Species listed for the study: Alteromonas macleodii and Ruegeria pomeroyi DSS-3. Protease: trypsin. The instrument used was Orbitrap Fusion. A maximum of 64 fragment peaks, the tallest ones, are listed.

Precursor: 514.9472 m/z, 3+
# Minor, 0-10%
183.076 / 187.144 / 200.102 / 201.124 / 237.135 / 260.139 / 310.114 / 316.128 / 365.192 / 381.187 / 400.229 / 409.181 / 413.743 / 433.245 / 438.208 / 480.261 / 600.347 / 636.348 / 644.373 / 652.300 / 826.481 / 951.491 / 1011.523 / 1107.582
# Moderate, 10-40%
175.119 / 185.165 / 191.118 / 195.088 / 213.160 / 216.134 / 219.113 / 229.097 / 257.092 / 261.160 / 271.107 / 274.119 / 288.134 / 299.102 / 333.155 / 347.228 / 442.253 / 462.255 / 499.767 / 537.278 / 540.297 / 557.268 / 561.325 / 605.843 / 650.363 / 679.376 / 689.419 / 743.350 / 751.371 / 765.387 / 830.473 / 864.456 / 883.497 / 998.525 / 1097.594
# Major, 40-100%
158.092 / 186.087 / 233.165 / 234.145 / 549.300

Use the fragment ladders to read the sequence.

Since the precursor at m/z 514.9472 has charge 3+, its neutral mass is 1541.820 Da.

The y-ion series, read from the C-terminus, with a start of 19.018 (water plus a proton):
y2 234.145: +215.127 = a gap that may be K + S (this step gives no order)
y3 347.228: +113.083 = L/I
y4 462.255: +115.027 = D
y5 561.325: +99.070 = V
y6 689.419: +128.094 = K
y7 826.481: +137.062 = H
y8 883.497: +57.016 = G
y9 998.525: +115.028 = D
y10 1097.594: +99.069 = V
MH+ - last y ion: 445.23 = an unresolved gap

b series, read from the N-terminus, beginning at a proton (1.007):
b2 186.087: +185.080 = a gap that may be A + N, or G + Q (this step gives no order)
b3 333.155: +147.068 = F

From b 333.155, y 1097.594 and the neutral mass: 113.09 = L/I

So far the sequence reads <gap 185.080>FLVDGHKVDL<gap 215.127>, with masses in place of the unread parts. Each L may be isoleucine.

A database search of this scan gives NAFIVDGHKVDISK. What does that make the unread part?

NA accounts for the 185.080 gap (calc. 185.080).
SK accounts for the 215.127 gap (calc. 215.127).
Total: 1541.820 Da calculated, 1541.820 Da from the precursor.

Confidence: firm
Ion assignments:
234.15: y2
347.23: y3
462.26: y4
561.33: y5
689.42: y6
826.48: y7
413.74: y7^2+
883.50: y8
442.25: y8^2+
998.53: y9
499.77: y9^2+
1097.59: y10
549.30: y10^2+
605.84: y11^2+
679.38: y12^2+
186.09: b2
333.16: b3
216.13: y2-H2O
433.25: y8-H2O^2+
540.30: y10-H2O^2+
316.13: b3-NH3
158.09: a2
185.17: int(IV-CO)
191.12: int(AF-CO)
195.09: int(GH)
201.12: int(IS)
213.16: int(IV)
219.11: int(AF)
233.17: int(FI-CO)
261.16: int(FI)
310.11: int(DGH)
409.18: int(VDGH)
438.21: int(DGHK)